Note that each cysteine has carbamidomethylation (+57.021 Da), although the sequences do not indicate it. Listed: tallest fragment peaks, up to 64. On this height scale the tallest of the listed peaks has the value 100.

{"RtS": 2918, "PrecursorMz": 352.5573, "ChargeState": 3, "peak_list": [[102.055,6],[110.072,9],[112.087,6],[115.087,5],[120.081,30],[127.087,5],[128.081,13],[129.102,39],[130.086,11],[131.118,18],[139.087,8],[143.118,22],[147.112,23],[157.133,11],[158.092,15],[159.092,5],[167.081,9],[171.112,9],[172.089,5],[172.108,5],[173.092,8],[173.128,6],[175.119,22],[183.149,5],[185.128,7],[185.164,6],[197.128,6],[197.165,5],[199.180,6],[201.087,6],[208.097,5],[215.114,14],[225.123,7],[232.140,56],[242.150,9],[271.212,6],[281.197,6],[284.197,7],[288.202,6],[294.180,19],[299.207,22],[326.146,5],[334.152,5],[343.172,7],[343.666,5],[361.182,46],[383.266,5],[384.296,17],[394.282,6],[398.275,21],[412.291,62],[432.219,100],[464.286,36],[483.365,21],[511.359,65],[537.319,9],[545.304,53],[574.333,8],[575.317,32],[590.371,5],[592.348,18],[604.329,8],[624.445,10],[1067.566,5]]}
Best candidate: KGIIVLAEGR - 99%
PTMs: none | Molecular formula: C47H86N14O13 | Theoretical neutral mass: 1054.6499 Da | Error: +0.2 ppm | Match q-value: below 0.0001 | Source protein: Adenosylhomocysteinase (AXG93_4360s1170, A0A176W2L4) | Residues: 500-509 | Organism: Marchantia polymorpha | Measured neutral mass: 1054.650 Da | Residues whose order the peaks leave open: G2-I3
Labelled peaks: 175.119 = y1 +R | 232.140 = y2 +G | 361.182 = y3 +E | 432.219 = y4 +A | 545.304 = y5 +L | 464.286 = y9(2+) | 299.207 = b3 +KGI | 412.291 = b4 +I | 511.359 = b5 +V | 624.445 = b6 +L | 158.092 = y1-NH3 | 215.114 = y2-NH3 | 343.172 = y3-H2O | 172.089 = y3-H2O(2+) | 208.097 = y4-NH3(2+) | 281.197 = b3-H2O | 394.282 = b4-H2O | 271.212 = a3 | 384.296 = a4 | 483.365 = a5 | 143.118 = internal-GI-CO | 157.133 = internal-LA-CO | 171.112 = internal-GI | 173.092 = internal-AE-CO | 185.128 = internal-LA | 201.087 = internal-AE | 284.197 = internal-GII | 383.266 = internal-GIIV | 102.055 = E immonium | 112.087 = R-NH3 immonium

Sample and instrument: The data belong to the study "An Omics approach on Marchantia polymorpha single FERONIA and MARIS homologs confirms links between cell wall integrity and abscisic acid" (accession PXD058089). Sample source (organism): Marchantia polymorpha. The sample: run type: fraction series; material: thallus with rhizoids; pooled conditions: Tak-1, Tak-2, Mpfer-1, Mpmri-1; extract: strong cation exchange fractionation; fraction: SCX fraction 8. Digestion enzyme: trypsin. These are HCD spectra acquired on Q Exactive Plus.